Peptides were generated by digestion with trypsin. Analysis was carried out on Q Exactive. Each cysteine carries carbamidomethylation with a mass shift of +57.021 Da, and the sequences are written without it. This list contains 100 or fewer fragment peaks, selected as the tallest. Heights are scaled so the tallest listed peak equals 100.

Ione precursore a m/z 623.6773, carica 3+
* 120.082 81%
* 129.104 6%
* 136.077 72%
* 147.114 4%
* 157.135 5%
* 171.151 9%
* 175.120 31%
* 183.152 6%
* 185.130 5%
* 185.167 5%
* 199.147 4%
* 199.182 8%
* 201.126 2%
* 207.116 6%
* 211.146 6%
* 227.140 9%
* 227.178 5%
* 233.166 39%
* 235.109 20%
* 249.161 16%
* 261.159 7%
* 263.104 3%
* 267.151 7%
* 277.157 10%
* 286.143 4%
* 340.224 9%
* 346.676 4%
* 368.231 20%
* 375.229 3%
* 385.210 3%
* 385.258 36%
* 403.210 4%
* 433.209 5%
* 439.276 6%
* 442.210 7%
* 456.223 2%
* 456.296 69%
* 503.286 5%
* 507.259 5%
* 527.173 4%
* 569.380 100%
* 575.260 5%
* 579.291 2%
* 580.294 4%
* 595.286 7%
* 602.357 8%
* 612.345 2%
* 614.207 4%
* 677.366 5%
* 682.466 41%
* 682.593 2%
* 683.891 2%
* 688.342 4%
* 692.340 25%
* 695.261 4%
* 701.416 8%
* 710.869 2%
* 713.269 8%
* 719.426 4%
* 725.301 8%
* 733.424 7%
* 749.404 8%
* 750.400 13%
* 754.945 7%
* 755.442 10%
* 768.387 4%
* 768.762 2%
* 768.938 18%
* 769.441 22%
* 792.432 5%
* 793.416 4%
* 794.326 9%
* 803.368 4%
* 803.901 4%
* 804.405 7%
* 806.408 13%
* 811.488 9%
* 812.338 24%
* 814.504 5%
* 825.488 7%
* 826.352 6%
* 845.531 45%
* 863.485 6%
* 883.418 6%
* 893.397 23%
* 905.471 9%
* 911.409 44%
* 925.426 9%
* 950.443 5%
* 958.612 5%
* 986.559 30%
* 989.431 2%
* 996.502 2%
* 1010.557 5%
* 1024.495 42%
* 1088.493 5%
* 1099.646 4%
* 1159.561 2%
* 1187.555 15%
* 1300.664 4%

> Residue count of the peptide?
The peptide has 16 residues.

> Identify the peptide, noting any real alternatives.
VVNCHDSVIYLLAPLR, 99%

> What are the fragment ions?
175.120 is y1+, 385.258 is y3+, 456.296 is y4+, 569.380 is y5+, 682.466 is y6+, 845.531 is y7+, 958.612 is y8+, 199.147 is b2+, 725.301 is b6+, 812.338 is b7+, 911.409 is b8+, 1024.495 is b9+, 1187.555 is b10+, 368.231 is y3-NH3+, 794.326 is b7-H2O+, 893.397 is b8-H2O+, 171.151 is a2+, 883.418 is a8+, 996.502 is a9+, 1159.561 is a10+, 157.135 is LA-CO internal, 183.152 is PL-CO internal, 185.130 is LA internal, 199.182 is LL-CO internal, 211.146 is PL internal, 227.178 is LL internal, 249.161 is IY-CO internal, 277.157 is IY internal, 527.173 is NCHD internal, 136.077 is imm Y